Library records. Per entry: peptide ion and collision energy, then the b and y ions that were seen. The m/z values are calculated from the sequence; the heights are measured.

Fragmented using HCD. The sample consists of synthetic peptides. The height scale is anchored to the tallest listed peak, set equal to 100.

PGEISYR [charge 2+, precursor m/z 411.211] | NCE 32
155.0815: 20 "b2"
175.1190: 36 "y1"
284.1241: 17 "b3"
338.1823: 4 "y2"
425.2143: 20 "y3"
538.2984: 24 "y4"
667.3409: 21 "y5"
724.3624: 100 "y6"

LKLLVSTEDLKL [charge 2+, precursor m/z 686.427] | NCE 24
132.1019: 4 "y1"
242.1863: 100 "b2"
260.1969: 33 "y2"
355.2704: 41 "b3"
373.2809: 48 "y3"
468.3544: 26 "b4"
488.3079: 6 "y4"
565.8370: 1 "y10^2"
567.4229: 44 "b5"
617.3505: 5 "y5"
620.8792: 37 "b11^2"
629.8845: 38 "y11^2"
654.4549: 8 "b6"
718.3981: 10 "y6"
755.5026: 3 "b7"
805.4302: 51 "y7"
884.5452: 4 "b8"
904.4986: 46 "y8"
999.5721: 34 "b9"
1017.5826: 40 "y9"
1112.6561: 31 "b10"
1130.6667: 78 "y10"

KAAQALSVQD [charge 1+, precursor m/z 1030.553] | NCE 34
200.1394: 8 "b2"
262.1034: 37 "y2"
271.1765: 32 "b3"
361.1718: 7 "y3"
399.2350: 27 "b4"
448.2038: 5 "y4"
470.2722: 64 "b5"
561.2878: 3 "y5"
583.3562: 100 "b6"
670.3882: 64 "b7"
760.3835: 4 "y7"
769.4567: 71 "b8"
897.5153: 30 "b9"

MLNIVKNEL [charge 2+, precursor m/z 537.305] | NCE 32
132.1019: 32 "y1"
245.1318: 86 "b2"
261.1445: 5 "y2"
359.1747: 86 "b3"
375.1874: 23 "y3"
472.2588: 15 "b4"
503.2824: 98 "y4"
571.3272: 5 "b5"
602.3508: 100 "y5"
715.4349: 31 "y6"
813.4651: 18 "b7"
829.4778: 73 "y7"